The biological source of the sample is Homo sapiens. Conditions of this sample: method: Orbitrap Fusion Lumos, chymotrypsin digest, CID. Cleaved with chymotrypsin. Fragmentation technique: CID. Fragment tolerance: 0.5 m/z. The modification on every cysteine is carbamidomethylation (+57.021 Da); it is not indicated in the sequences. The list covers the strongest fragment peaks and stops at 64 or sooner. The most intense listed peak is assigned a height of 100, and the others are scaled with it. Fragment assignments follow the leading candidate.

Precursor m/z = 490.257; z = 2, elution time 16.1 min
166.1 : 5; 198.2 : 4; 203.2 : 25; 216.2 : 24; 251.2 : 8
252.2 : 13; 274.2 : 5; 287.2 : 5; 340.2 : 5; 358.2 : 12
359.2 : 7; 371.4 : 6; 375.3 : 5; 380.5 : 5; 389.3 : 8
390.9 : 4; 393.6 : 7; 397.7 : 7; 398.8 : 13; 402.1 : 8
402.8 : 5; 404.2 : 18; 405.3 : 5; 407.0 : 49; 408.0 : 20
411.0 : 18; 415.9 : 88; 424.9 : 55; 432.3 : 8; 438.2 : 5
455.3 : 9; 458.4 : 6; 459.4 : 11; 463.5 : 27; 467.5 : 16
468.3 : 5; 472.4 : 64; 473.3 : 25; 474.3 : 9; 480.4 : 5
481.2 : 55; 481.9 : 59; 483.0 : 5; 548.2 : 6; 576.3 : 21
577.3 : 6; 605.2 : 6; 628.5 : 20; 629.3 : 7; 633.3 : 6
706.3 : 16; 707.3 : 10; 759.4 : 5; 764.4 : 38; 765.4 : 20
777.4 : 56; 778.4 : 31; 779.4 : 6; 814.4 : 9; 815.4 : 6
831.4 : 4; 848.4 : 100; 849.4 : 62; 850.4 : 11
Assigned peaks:
203.2 y_2
274.2 y_3
375.3 y_4
432.3 y_5
576.3 y_7
764.4 y_9
216.2 b_2
404.2 b_4
548.2 b_6
605.2 b_7
706.3 b_8
777.4 b_9
848.4 b_10
424.9 b_10++
358.2 y_4-NH3
198.2 b_2-H2O
759.4 b_9-H2O
831.4 b_10-NH3
481.2 precursor-H2O++
405.3 b_4 isotope
765.4 y_9 isotope
778.4 b_9 isotope
849.4 b_10 isotope
Hits:
1) SKSTSGGTAAL - 99%
Mods: none
Molecular formula: C39H70N12O17
Calculated monoisotopic mass: 978.4982 Da
Share of listed intensity explained: 49%
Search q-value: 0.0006